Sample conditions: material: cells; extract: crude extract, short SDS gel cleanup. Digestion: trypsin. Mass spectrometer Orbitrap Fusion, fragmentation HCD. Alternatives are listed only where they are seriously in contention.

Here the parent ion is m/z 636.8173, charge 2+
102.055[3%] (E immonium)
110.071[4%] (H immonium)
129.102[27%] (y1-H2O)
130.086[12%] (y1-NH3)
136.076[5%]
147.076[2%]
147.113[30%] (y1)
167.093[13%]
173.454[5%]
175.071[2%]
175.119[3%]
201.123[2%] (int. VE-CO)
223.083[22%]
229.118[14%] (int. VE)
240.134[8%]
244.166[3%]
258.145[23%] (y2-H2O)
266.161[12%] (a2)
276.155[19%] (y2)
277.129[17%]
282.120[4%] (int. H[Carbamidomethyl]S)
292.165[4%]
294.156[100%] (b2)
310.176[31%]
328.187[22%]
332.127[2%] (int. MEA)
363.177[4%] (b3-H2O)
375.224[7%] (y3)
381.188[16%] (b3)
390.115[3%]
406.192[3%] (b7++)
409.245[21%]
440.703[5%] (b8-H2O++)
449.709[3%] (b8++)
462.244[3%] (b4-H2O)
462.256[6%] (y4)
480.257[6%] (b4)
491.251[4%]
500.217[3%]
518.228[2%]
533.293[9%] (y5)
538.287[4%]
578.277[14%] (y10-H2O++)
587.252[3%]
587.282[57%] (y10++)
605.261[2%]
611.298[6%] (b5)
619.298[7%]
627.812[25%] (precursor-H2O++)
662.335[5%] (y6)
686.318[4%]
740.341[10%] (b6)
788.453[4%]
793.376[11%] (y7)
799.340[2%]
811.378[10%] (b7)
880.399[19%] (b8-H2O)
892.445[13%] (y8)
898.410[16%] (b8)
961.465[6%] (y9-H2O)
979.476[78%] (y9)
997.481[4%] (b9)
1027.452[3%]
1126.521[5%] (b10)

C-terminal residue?
Lysine, written K.

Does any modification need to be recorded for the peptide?
Yes, the peptide carries carbamidomethylation on H2.

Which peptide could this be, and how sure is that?
VH[Carbamidomethyl]SVMEASVEK (fairly high, 90%)